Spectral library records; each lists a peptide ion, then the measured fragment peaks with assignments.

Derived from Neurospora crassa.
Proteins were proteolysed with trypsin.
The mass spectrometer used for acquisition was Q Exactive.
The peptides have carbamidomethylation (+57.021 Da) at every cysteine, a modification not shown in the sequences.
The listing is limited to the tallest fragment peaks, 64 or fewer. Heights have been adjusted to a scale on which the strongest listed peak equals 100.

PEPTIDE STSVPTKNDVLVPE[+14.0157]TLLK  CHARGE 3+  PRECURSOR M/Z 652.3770
101.071[20]
110.072[19]
116.071[16]
120.081[27]
129.103[58] = y1-H2O
130.050[25]
130.086[17] = y1-NH3
136.076[34]
143.082[12]
147.077[29]
147.114[19] = y1
159.113[11]
161.092[18] = a2
171.077[17] = b2-H2O
171.113[12]
175.120[23]
183.149[10]
184.073[11]
185.165[12]
187.144[38] = y3++
189.087[18] = b2
197.129[11]
199.108[12]
199.181[42]
201.124[40]
215.140[36]
227.176[11]
229.118[17]
240.099[37]
241.119[13]
244.093[15]
249.160[15]
258.109[40] = b3-H2O
324.156[14] = int. PE[+14.0157]T-H2O
327.204[18] = int. PTK
328.151[13]
342.166[27] = int. PE[+14.0157]T
343.163[12]
357.177[21] = b4-H2O
357.724[26] = y6++
374.209[12]
378.199[10]
441.235[11] = int. VPE[+14.0157]T
455.250[16] = int. PE[+14.0157]TL
474.327[11] = y4
556.270[28] = int. PTKND
606.309[21]
617.384[11] = y5
655.344[34] = int. PTKNDV
656.336[10]
660.421[44]
714.440[100] = y6
719.394[22]
768.427[29]
813.503[16] = y7
832.472[12]
860.532[12]
926.584[13] = y8
930.459[26] = b9
931.445[15]
961.566[14]
1029.506[13] = b10
1076.614[27]
1077.602[14]
Certainty: 90%

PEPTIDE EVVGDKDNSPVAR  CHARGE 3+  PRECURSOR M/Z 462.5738
101.072[8]
102.056[9] = a1
110.072[45]
112.087[8] = imm. R-NH3
115.087[14]
120.081[27]
129.103[100]
130.087[11]
136.076[45]
141.103[7]
143.082[11]
143.118[8]
147.113[10]
156.103[4]
157.098[9]
158.092[8] = y1-NH3
165.102[11]
169.098[6]
169.133[8]
171.114[8]
173.129[7]
175.119[55] = y1
183.113[37]
183.150[5]
185.093[5]
186.125[5]
201.124[46] = a2
207.113[22]
209.093[6]
211.107[7] = b2-H2O
216.136[6]
221.643[7] = y4++
223.157[5]
226.119[15]
229.120[5] = b2
229.131[5] = y2-NH3
244.129[8]
246.156[14] = y2
261.156[7]
274.187[13]
283.139[7]
345.225[14] = y3
369.226[16]
398.172[5]
416.176[7] = int. GDKD
431.264[7]
435.231[5] = y8-NH3++
442.279[48] = y4
443.740[11] = y8++
503.258[10]
521.254[10] = b10++
529.309[15] = y5
529.767[12] = y10++
555.302[5]
579.311[6]
618.284[14]
625.348[5] = y6-H2O
626.331[6] = y6-NH3
643.353[20] = y6
688.366[6]
693.387[6]
741.357[7] = y7-NH3
758.380[28] = y7
764.422[6]
Certainty: 99%